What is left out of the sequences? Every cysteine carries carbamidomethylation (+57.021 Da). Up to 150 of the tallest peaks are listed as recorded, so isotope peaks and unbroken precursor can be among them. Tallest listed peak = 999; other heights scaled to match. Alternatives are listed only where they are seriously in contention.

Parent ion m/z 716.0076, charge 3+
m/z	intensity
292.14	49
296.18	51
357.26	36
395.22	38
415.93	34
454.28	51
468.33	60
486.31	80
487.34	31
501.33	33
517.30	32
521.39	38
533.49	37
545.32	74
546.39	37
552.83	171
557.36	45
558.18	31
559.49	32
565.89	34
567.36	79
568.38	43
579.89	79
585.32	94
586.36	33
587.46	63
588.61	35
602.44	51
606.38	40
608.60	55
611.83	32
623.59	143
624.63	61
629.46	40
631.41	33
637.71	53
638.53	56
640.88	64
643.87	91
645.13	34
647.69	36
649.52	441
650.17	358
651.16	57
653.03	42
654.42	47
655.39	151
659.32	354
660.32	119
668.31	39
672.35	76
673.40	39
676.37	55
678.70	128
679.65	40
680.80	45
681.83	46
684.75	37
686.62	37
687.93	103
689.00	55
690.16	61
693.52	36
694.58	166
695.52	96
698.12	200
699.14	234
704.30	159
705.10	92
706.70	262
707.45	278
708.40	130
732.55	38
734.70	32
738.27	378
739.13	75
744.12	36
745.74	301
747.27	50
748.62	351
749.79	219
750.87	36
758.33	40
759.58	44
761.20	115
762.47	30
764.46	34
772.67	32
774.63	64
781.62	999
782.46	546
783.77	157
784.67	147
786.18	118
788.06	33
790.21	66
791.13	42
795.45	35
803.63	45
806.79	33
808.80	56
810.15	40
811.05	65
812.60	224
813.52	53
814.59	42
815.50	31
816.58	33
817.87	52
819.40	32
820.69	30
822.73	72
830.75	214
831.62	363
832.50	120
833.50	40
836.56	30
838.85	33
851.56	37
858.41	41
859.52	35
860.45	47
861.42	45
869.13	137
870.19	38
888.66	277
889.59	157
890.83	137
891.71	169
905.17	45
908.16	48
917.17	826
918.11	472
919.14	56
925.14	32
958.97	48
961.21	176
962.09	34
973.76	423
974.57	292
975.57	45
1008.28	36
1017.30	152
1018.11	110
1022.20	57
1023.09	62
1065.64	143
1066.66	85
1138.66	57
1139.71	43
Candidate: LSLGDVSSAASSAGLHGDSAMGR [very high]
Modified residues: none
Theoretical neutral mass: 2145.0120 Da
Share of listed intensity explained: 26%
Cleavages seen: 9 of 22
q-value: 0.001
Protein match: C2 domain-containing protein (CHLRE_02g076050v5, A0A2K3E082)
Position in protein: 190-212
Species: Chlamydomonas reinhardtii
Precursor neutral mass: 2145.001 Da
Residues the ladder does not order: S11-R23
Assignments: 486.31 = b5; 487.34 = b5 iso1; 585.32 = b6; 586.36 = b6 iso1; 623.59 = y13 2+; 649.52 = y21 3+; 672.35 = b7; 673.40 = b7 iso1; 694.58 = y15 2+; 738.27 = y16 2+; 781.62 = y17 2+; 888.66 = y19 2+; 917.17 = y20 2+; 973.76 = y21 2+; 1017.30 = y22 2+

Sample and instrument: Sampled organism(s): Chlamydomonas reinhardtii. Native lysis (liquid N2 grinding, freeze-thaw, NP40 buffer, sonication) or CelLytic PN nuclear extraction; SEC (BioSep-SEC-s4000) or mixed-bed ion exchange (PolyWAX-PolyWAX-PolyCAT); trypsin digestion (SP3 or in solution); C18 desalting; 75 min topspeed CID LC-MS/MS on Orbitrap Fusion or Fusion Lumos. Sample conditions: run type: fraction series; strain: UTEX 2337 (cell wall-less); material: whole cells; extract: nuclear extract (CelLytic PN kit); method: size exclusion fractionation (BioSep-SEC-s4000), Orbitrap Fusion; fraction: 34. Digestion of the proteins employed trypsin. Expect fragment mass errors of up to 0.5 m/z.